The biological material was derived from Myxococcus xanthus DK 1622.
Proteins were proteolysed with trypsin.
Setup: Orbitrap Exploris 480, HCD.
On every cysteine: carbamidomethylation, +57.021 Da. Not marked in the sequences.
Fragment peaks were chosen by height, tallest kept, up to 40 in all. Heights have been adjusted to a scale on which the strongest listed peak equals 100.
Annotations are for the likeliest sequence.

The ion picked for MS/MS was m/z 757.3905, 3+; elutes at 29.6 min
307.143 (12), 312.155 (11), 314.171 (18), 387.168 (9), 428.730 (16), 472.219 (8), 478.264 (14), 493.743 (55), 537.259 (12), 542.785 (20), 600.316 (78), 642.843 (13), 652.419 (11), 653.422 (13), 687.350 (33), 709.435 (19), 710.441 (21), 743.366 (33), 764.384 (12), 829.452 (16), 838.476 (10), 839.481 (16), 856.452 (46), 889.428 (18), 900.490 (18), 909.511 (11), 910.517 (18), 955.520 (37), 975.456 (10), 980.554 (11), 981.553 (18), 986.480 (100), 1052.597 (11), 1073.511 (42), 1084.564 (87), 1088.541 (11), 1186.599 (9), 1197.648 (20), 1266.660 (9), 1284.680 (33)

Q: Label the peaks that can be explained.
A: 307.143 y2, 387.168 internal SPMA, 428.730 b8++, 478.264 b9++, 493.743 y9++, 537.259 y10++, 542.785 b10++, 600.316 y5, 642.843 b12++, 687.350 y6, 743.366 b7, 856.452 b8, 889.428 y8, 955.520 b9, 986.480 y9, 1073.511 y10, 1084.564 b10, 1186.599 y11, 1197.648 b11, 1266.660 b12-H2O, 1284.680 b12

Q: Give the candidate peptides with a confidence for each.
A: ARTEGLDLVEISPMASPPVCK
Estimated confidence: almost certain
Other contenders: none in contention
Probable co-eluting peptide: ALEFAAAEGPPALVR (2+, m/z 756.41): 314.171 b3, 709.435 y7, 838.476 y8, 909.511 y9, 980.554 y10